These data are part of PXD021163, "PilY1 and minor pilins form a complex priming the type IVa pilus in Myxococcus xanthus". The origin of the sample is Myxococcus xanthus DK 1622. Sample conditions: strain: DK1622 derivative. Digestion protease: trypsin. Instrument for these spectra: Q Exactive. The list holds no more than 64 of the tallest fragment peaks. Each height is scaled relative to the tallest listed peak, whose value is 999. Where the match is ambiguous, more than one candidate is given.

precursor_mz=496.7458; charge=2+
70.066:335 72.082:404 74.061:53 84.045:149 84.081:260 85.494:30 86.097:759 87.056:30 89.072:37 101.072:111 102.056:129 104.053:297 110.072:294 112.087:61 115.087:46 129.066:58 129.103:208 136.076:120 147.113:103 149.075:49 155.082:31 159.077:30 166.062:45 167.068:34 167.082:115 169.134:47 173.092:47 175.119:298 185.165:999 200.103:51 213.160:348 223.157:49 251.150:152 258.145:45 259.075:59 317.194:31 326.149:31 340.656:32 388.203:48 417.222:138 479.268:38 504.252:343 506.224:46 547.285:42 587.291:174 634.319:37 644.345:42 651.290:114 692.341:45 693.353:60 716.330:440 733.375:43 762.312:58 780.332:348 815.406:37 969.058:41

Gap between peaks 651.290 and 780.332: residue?
The gap comes to 129.042. The residue that fits is glutamate (E), residue mass 129.043.

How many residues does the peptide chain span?
Its length is 9 residues.

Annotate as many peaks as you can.
72.082 V immonium
84.045 E-H2O immonium
86.097 L/I immonium
101.072 Q immonium
102.056 E immonium
104.053 M immonium
112.087 R-NH3 immonium
175.119 y1
185.165 a2
213.160 b2
326.149 y6++
417.222 y4
504.252 y5
587.291 y6-CH4SO
651.290 y6
716.330 y7-CH4SO
780.332 y7
815.406 y8-CH4SO

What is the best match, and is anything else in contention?
  LVEM[Oxidation]SGGQR (prob. 0.99)

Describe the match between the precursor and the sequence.
Since the calculated m/z is 496.7451, the error works out to +1.4 ppm.

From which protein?
Glutaredoxin (MXAN_4896, Q1D2S0), residues 44 to 52.